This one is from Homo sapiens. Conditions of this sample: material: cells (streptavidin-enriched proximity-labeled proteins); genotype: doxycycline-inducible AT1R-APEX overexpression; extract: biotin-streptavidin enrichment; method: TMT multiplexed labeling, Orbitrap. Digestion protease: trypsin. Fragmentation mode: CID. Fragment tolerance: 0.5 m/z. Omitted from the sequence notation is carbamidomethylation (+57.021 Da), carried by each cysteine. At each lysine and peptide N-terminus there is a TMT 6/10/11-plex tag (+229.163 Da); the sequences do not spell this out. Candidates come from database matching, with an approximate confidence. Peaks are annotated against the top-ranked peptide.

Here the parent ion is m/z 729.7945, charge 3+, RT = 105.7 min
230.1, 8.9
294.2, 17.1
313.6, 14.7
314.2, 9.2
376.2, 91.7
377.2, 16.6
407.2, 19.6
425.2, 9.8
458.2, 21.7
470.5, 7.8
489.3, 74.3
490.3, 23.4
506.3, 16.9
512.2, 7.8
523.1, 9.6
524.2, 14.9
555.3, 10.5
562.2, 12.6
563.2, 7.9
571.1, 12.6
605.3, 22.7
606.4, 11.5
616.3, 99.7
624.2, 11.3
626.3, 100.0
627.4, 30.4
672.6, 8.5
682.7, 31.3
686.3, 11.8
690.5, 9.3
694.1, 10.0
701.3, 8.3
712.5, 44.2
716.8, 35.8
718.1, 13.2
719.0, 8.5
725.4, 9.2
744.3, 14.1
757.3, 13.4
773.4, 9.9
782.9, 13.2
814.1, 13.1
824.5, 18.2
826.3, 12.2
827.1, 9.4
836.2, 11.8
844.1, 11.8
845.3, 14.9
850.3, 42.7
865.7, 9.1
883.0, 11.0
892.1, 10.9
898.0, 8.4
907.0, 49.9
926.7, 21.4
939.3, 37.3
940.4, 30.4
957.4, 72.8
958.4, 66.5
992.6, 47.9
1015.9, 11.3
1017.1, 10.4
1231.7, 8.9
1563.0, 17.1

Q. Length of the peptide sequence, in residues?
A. A total of 15 residues.

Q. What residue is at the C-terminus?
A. Lysine, K.

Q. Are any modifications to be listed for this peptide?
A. Nope.

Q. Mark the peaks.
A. y1 +K (376.2); y2 +L (489.3); y3 +H (626.3); y3++ (313.6); y4 +V (725.4); y5 +V (824.5); y10++ (672.6); y13++ +LWS (865.7); b2 +LD (458.2); b4 +LW (757.3); b6 +SL (957.4); b10++ (682.7); b13++ +VVH (850.3); b14++ +L (907.0); y1 isotope (377.2); y2 isotope (490.3); y3 isotope (627.4)

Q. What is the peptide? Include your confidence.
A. LDLWSLPPVLVVHLK [secure, 99%]

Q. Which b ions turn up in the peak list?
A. b2, b4, b6, b10, b13 and b14.